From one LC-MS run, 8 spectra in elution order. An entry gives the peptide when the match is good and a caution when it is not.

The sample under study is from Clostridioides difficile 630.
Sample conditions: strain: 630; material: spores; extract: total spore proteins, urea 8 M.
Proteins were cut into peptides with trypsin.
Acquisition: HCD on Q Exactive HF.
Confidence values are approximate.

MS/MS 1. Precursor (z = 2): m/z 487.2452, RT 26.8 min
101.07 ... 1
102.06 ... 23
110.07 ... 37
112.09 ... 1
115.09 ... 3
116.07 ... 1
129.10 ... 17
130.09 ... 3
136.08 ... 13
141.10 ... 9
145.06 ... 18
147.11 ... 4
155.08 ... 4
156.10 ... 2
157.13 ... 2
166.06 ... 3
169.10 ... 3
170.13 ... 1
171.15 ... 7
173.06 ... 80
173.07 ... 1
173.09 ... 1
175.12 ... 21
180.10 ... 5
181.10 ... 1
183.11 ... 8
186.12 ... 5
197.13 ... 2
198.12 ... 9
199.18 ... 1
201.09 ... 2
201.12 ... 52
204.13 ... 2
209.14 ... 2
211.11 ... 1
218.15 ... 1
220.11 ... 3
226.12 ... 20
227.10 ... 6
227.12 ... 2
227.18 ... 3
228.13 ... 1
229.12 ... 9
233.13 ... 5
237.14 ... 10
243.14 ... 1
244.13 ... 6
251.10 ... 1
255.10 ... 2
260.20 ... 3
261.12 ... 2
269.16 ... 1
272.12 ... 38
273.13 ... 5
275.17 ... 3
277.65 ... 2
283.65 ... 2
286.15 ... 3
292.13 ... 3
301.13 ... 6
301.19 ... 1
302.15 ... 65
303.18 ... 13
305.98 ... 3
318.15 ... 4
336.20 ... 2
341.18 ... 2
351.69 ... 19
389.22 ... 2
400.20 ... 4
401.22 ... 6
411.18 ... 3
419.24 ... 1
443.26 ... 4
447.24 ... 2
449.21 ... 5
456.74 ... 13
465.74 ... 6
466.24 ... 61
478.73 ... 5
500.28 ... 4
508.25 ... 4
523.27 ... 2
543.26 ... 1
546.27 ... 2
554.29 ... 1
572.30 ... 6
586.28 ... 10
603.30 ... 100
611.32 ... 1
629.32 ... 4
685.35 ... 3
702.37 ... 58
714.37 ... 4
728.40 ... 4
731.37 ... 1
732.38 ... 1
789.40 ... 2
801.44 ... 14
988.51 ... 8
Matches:
  (carb)-EVVHYQR - 90%
Order not shown by the fragments: none
What each peak is: 603.30: y4 | 173.06: b1 | 302.15: y4²⁺ | 466.24: y3 | 702.37: y5 | 272.12: b2 | 110.07: imm. H | 102.06: imm. E | 175.12: y1 | 351.69: y5²⁺ | 145.06: a1 | 801.44: y6 | 303.18: y2 | 136.08: imm. Y | 237.14: int VH | 586.28: y4-NH3 | 244.13: a2 | 301.13: int HY | 401.22: y6²⁺ | 478.73: p-NH3²⁺ | 449.21: y3-NH3 | 400.20: int VHY | 508.25: b4 | 286.15: y2-NH3 | 685.35: y5-NH3 | 292.13: int YQ | 336.20: int VVH | 209.14: int VH-CO | 112.09: imm. R-NH3 | 101.07: imm. Q

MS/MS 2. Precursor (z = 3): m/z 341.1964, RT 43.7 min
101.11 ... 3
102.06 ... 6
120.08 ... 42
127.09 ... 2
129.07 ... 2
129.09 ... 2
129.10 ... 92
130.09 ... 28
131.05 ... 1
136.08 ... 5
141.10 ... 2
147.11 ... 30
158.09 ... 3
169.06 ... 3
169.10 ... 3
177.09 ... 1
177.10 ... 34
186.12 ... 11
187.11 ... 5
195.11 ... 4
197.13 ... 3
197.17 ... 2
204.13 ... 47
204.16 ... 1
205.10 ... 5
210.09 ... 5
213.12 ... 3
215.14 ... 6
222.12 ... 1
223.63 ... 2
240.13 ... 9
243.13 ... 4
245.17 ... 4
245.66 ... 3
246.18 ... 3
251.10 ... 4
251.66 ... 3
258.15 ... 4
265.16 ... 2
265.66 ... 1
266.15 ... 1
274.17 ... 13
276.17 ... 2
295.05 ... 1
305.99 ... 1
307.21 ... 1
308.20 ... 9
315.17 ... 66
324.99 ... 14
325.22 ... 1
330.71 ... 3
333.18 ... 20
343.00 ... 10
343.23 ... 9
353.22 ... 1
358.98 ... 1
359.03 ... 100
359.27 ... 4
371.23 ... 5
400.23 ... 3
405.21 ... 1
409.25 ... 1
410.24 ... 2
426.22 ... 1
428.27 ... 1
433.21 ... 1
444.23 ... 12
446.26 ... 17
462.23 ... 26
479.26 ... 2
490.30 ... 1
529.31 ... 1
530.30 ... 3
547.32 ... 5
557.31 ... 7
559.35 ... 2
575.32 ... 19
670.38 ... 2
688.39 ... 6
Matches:
  GFKEILEGK picked at isotope +1 - 99%
Order not shown by the fragments: G1-F2, K3-E4
What each peak is: 129.10: y1-H2O | 315.17: y3-H2O | 204.13: y2 | 120.08: imm. F | 177.10: a2 | 147.11: y1 | 130.09: y1-NH3 | 462.23: b4 | 333.18: y3 | 575.32: b5 | 446.26: y4 | 444.23: b4-H2O | 186.12: y2-H2O | 240.13: int KE-H2O | 557.31: b5-H2O | 102.06: imm. E | 215.14: int EI-CO | 547.32: a5 | 187.11: y2-NH3 | 371.23: int KEI | 205.10: b2 | 243.13: int EI | 258.15: int KE | 400.23: y7-NH3²⁺ | 158.09: y3-H2O²⁺ | 101.11: imm. K | 559.35: y5 | 276.17: int FK | 223.63: y4²⁺ | 353.22: int KEI-H2O | 405.21: int FKE

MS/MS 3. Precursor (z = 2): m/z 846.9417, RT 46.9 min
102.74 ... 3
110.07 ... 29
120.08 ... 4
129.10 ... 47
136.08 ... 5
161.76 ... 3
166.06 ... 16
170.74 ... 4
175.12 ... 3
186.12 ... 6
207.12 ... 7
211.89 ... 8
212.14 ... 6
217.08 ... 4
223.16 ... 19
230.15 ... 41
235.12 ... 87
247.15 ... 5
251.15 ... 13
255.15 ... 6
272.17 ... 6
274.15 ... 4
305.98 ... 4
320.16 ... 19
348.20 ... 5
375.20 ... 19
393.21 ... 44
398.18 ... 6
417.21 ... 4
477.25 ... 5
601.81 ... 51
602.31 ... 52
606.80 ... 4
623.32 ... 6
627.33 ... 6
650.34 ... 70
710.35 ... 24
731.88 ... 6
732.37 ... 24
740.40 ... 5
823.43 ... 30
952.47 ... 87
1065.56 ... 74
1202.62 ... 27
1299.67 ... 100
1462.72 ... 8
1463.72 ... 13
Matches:
  TKYPHIELSYSTPR picked at isotope +1 - 99%
Order not shown by the fragments: T1-K2, Y10-T12
What each peak is: 1299.67: y11 | 952.47: y8 | 235.12: int PH | 1065.56: y9 | 650.34: y11²⁺ | 602.31: y10²⁺ 13C | 601.81: y10²⁺ | 393.21: b3 | 230.15: b2 | 823.43: y7 | 110.07: imm. H | 1202.62: y10 | 710.35: y6 | 223.16: int HI-CO | 375.20: b3-H2O | 251.15: int HI | 1463.72: y12 13C | 1462.72: y12 | 207.12: int PH-CO | 272.17: y2 | 623.32: y5 | 212.14: b2-H2O | 627.33: b5 | 731.88: y12²⁺ | 398.18: int YPH | 255.15: y2-NH3 | 136.08: imm. Y | 477.25: int PHIE | 348.20: int PHI | 740.40: b6 | 175.12: y1

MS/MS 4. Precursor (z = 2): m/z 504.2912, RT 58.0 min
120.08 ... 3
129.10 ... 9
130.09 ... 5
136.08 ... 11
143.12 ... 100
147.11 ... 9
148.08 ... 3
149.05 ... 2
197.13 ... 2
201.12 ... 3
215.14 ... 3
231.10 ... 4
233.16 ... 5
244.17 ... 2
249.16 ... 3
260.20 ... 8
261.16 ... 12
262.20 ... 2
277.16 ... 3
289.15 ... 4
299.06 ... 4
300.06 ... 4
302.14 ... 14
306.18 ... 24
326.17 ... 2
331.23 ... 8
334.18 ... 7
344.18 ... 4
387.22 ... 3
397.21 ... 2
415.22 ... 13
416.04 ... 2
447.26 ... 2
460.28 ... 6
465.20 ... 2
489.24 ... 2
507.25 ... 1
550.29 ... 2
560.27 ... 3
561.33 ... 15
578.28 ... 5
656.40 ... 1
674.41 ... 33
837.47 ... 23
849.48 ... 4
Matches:
  (cam)-IYITEAIK - 80%
  another sequence or form - 20%
What each peak is: 143.12: a1 | 674.41: y6 | 306.18: a2 | 837.47: y7 | 561.33: y5 | 302.14: int TEA | 415.22: int ITEA | 136.08: imm. Y | 147.11: y1 | 129.10: y1-H2O | 331.23: y3 | 260.20: y2 | 334.18: b2 | 460.28: y4 | 130.09: y1-NH3 | 231.10: int TE | 344.18: int ITE | 215.14: int IT | 277.16: int YI | 249.16: int YI-CO | 447.26: b3 | 326.17: int ITE-H2O | 197.13: int IT-H2O | 507.25: int YITE | 656.40: y6-H2O

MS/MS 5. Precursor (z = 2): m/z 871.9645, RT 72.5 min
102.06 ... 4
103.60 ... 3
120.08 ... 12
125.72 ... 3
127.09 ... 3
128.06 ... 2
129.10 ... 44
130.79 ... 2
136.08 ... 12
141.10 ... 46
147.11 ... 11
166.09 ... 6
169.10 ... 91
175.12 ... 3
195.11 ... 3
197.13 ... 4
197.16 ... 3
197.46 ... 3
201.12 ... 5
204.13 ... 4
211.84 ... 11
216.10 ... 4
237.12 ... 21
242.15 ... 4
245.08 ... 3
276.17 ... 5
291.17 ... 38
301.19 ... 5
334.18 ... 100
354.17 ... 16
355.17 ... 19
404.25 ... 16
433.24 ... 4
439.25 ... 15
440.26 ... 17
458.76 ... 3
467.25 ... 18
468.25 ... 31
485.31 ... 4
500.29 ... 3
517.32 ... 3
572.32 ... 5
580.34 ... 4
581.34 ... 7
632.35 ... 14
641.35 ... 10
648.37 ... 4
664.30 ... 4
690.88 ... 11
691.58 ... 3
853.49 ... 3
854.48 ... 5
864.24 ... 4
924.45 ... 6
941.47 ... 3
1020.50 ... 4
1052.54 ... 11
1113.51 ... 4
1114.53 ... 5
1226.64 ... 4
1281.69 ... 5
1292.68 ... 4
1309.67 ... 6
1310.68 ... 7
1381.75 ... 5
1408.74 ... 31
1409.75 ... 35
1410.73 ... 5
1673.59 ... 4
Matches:
  KFIQDEYKGSIVPAF picked at isotope +1 - 99%
Order not shown by the fragments: K1-F2, I3-Q4, E6-Y7, G9-I11
What each peak is: 334.18: y3 | 1409.75: b12 13C | 1408.74: b12 | 237.12: y2 | 632.35: b5 | 120.08: imm. F | 136.08: imm. Y | 1052.54: b8 | 924.45: b7 | 166.09: y1 | 276.17: b2 | 433.24: y4 | 102.06: imm. E | 517.32: b4 | 500.29: b4-NH3

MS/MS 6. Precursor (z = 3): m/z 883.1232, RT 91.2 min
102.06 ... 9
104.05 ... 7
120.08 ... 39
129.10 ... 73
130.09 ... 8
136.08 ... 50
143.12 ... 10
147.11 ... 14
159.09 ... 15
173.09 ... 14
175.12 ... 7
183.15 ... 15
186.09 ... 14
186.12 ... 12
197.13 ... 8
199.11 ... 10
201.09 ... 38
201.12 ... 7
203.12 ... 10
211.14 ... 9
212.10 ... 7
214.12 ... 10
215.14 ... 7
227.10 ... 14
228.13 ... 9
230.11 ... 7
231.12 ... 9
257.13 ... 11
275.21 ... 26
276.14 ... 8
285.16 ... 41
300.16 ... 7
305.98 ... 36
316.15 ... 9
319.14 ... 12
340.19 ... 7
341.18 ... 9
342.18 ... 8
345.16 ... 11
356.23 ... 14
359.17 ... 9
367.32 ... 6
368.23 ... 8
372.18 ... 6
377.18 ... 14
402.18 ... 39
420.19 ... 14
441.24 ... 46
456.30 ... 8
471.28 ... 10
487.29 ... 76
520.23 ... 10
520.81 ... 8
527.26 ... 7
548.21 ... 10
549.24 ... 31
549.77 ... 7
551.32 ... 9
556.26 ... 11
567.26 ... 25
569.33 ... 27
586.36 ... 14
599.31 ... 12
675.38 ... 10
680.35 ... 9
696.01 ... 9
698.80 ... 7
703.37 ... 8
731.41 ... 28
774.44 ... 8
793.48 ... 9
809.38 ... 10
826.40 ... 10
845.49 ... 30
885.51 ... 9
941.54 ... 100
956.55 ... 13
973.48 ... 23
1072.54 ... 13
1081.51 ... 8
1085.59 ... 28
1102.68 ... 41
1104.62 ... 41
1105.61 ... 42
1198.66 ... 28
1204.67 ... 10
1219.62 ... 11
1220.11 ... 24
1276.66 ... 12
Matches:
  MVNLNANNLNVNMVYPISSTAPIR picked at isotope +2 - 80%
  MVNLNANNLNVN(deam)MVYPISSTAPIR picked at isotope +1 - 5%
  another sequence or form - 15%
A deamidated peptide is hard to tell from a heavier isotope of the unmodified one.
What each peak is for the first candidate: 941.54: y9 | 136.08: imm. Y | 1105.61: y10 13C | 1104.62: y10 | 731.41: y7 | 345.16: b3 | 203.12: a2 | 471.28: y9²⁺ | 231.12: b2 | 368.23: y3-NH3 | 456.30: y4 | 1081.51: b10-NH3 | 104.05: imm. M | 175.12: y1

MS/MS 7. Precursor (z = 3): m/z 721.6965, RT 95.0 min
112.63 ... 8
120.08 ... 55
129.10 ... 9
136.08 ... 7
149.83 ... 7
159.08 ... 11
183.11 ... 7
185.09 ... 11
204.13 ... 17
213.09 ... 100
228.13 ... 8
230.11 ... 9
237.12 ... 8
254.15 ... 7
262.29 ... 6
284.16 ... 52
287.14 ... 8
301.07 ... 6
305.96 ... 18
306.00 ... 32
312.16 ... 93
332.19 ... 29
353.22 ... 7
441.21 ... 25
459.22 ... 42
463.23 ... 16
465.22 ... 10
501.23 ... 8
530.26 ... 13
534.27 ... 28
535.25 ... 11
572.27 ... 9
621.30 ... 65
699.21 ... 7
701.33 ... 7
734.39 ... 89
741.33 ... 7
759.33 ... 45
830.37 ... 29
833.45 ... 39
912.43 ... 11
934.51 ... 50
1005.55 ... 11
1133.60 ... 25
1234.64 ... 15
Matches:
  (+26)-EGVFAGGDAVTGAATVISAMGAGK - 90%
Order not shown by the fragments: E1-G2, G6-D8, G12-A13, G21-A22, G23-K24
What each peak is: 213.09: b2 | 312.16: b3 | 734.39: y8 | 621.30: y7 | 120.08: imm. F | 284.16: a3 | 934.51: y10 | 759.33: b8 | 459.22: b4 | 833.45: y9 | 332.19: y4 | 830.37: b9 | 534.27: y6 | 1133.60: y13 | 441.21: b4-H2O | 204.13: y2 | 463.23: y5 | 1234.64: y14 | 530.26: b5 | 159.08: int TG | 1005.55: y11 | 185.09: a2 | 129.10: y1-H2O | 230.11: int TGA | 741.33: b8-H2O

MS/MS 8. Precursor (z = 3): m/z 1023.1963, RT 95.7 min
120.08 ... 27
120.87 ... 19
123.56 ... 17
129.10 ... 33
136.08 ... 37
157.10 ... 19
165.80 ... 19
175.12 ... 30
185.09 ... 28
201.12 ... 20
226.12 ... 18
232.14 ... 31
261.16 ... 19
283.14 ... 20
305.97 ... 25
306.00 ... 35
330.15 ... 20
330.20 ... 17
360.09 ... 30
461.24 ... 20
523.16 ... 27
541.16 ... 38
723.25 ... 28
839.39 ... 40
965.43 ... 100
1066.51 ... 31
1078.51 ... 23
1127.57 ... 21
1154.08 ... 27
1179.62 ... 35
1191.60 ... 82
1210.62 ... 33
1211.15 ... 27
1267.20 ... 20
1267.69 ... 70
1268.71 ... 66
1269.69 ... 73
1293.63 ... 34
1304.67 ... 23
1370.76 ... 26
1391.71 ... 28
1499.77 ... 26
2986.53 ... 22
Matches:
  ADPSYILDVDSIKDKNILNLGYESIDR picked at isotope +1 - 90%
Order not shown by the fragments: A1-Y5, D8-I17, N19-L20, G21-D26
What each peak is: 839.39: y7 | 136.08: imm. Y | 1179.62: y10 | 1210.62: y21²⁺ | 1066.51: y9 | 175.12: y1 | 1154.08: y20²⁺ | 1267.20: y22²⁺